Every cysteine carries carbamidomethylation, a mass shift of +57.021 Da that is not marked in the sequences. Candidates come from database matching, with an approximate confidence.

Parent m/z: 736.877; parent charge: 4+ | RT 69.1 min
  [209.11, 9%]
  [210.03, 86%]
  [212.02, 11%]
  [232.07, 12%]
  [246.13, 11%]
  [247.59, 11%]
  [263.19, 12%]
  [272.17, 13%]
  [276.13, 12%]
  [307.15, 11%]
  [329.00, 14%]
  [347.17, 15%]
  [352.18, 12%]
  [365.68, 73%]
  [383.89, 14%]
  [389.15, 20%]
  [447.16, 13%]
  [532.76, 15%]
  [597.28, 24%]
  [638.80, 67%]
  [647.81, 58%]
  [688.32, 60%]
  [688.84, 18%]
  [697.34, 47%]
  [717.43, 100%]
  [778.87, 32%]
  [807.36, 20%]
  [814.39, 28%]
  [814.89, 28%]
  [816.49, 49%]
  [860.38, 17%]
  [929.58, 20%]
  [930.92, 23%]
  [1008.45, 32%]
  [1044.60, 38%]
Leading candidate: HGVVRAEEDAETVYACIDLVSTIIQR (prob. 0.90)
Chemical formula: C126H206N36O43S; Monoisotopic mass: 2943.4760 Da; Explained intensity: 60%; Backbone bonds with an ion: 10 of 25; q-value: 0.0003; Neutral mass: 2943.479 Da; Order not fixed by the main ion series: H1-A10, C16-I17, S21-R26
Fragment ions:
internal AC: 232.07
internal CID: 389.15
b10^2: 532.76
b11^2: 597.28
b12-H2O^2: 638.80
b12^2: 647.81
b13-H2O^2: 688.32
b13-NH3^2: 688.84
b13^2: 697.34
y6: 717.43
b14^2: 778.87
b15^2: 814.39
y7: 816.49
y8: 929.58
b18^2: 1008.45
y9: 1044.60

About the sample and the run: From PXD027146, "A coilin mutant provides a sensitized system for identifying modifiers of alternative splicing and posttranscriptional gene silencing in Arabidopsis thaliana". Organism: Arabidopsis thaliana. Experimental condition: strain: Col-0; material: seedlings; time: 2 weeks old. Digestion enzyme: trypsin. Mass spectrometer: Q Exactive. Fragmentation method: HCD.